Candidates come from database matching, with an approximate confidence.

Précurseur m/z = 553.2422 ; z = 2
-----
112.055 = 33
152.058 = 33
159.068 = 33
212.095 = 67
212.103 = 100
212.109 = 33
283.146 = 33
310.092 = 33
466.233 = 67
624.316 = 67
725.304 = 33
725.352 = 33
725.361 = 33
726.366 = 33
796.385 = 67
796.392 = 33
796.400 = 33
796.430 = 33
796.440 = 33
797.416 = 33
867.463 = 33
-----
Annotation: 212.103 b3-H3PO4 | 466.233 y3 | 624.316 y5 | 725.361 y6 | 796.392 y7
Call: S(+79.97)AAATSAYQR [90%]
Modifications: phosphorylation on S1 | Formula: C42H69N14O19P | Calculated monoisotopic mass: 1104.4601 Da | Explained intensity: 33% | Backbone bonds with an ion: 4 of 9 | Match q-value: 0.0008 | Species: Chlamydomonas reinhardtii | Stretches of unproven order: S1-A3, S6-A7, Y8-R10

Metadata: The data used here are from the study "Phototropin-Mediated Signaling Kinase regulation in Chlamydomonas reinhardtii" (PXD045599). The sample analysed here came from Chlamydomonas reinhardtii. The protease here was trypsin. MS used: TripleTOF 5600.